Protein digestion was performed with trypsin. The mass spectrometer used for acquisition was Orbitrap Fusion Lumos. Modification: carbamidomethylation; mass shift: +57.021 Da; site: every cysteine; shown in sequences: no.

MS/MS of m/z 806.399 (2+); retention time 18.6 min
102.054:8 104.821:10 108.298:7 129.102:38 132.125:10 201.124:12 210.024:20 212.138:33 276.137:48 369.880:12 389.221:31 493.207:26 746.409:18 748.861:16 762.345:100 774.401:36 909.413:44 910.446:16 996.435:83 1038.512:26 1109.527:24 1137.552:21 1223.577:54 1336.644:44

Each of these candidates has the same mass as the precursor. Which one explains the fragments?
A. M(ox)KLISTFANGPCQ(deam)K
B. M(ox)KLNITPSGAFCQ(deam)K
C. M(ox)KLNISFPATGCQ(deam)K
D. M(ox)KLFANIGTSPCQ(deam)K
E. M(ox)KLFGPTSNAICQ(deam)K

Chosen: C (M(ox)KLNISFPATGCQ(deam)K). Matched b and y ions: 4 for A, 6 for B, 9 for C, 4 for D and 4 for E.

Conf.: 0.95
Assigned peaks:
y1-H2O: 129.10
IS internal: 201.12
b2-CH4SO: 212.14
b2: 276.14
b3: 389.22
y4: 493.21
y7: 762.35
prec-CH4SO²⁺: 774.40
y8: 909.41
y9: 996.44
y10: 1109.53
y11: 1223.58
b12: 1336.64